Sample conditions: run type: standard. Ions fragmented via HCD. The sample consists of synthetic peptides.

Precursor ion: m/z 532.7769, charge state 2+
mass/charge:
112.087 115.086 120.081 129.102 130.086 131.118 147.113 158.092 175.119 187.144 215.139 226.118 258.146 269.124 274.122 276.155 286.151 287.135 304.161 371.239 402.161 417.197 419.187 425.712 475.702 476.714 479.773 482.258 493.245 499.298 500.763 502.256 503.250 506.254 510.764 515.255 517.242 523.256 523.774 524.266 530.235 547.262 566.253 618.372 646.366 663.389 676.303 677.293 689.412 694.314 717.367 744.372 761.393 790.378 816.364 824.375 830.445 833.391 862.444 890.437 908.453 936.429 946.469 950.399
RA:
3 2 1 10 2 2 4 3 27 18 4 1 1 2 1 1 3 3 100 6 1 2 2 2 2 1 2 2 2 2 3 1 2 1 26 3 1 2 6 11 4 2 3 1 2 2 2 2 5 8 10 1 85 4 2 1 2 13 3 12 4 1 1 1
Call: TIRQFDER
Probability correct: 0.99
Modified residues: none; Theoretical neutral mass: 1063.5411 Da; Explained intensity: 75%; Cleavages seen: 7 of 7; Order not shown by the fragments: none
What each peak is: {"175.12": "y1", "304.16": "y2", "419.19": "y3", "566.25": "y4", "694.31": "y5", "425.71": "y6^2", "482.26": "y7^2", "215.14": "b2", "371.24": "b3", "499.30": "b4", "646.37": "b5", "761.39": "b6", "890.44": "b7", "158.09": "y1-NH3", "286.15": "y2-H2O", "287.14": "y2-NH3", "402.16": "y3-NH3", "676.30": "y5-H2O", "677.29": "y5-NH3", "833.39": "y6-NH3", "417.20": "y6-NH3^2", "946.47": "y7-NH3", "744.37": "b6-NH3", "187.14": "a2", "618.37": "a5", "862.44": "a7", "523.77": "precursor-H2O^2", "524.27": "precursor-NH3^2", "547.26": "internal-RQFD", "112.09": "imm R-NH3", "120.08": "imm F"}